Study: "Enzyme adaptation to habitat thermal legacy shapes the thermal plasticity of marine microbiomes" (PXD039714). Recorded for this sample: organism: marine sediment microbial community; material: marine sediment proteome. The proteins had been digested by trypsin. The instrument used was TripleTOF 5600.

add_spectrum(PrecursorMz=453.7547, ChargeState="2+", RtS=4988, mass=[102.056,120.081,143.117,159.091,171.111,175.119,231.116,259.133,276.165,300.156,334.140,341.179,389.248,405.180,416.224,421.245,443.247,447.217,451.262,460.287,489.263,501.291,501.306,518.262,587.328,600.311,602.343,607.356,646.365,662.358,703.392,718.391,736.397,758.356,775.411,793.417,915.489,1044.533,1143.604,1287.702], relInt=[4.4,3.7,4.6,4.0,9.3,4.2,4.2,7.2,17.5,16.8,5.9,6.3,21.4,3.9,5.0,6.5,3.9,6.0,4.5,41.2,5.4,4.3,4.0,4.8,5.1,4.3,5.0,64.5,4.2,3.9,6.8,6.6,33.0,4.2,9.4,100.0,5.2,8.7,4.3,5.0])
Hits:
* IGEFAITR [tentative, 50%]
* LGEFAITR [tentative, 50%]
Observed mass: 905.495 Da
Labelled peaks under the best match:
mz,ion
102.056,imm. E
120.081,imm. F
143.117,a2
171.111,b2
175.119,y1
276.165,y2
300.156,b3
334.140,int(GEF)
389.248,y3
447.217,b4
460.287,y4
518.262,b5
607.356,y5
718.391,y6-18
736.397,y6
775.411,y7-18
793.417,y7